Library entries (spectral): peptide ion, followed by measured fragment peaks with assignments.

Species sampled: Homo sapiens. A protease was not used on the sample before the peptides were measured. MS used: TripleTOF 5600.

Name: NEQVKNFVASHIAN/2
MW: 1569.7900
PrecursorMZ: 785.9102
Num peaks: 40
101.075 148
110.075 773
129.105 374
216.097 206 a2+
244.094 338 b2+
251.147 170
261.120 149
296.135 139 internal ASH
296.145 147
372.154 896 b3+
409.215 137 internal ASHI
449.193 157
454.243 149 y4+
454.255 149
471.216 293 b4+
471.233 143 b8-H2O++
541.287 144 y5+
684.354 193 b12++
1099.552 200 b10-H2O+
1099.575 154
1100.582 267 y10+
1117.551 204
1117.563 237 b10+
1117.596 164
1132.623 166
1226.611 193
1226.642 244 a11+
1236.626 394 b11-H2O+
1254.635 545 b11+
1367.727 251 b12+
1367.750 147
1438.770 150 b13+
1553.782 345
1553.802 164
1553.843 144
1570.772 824
1570.792 575
1570.810 712 precursor+
1570.826 999
1570.852 444
Conf.: confident, 99%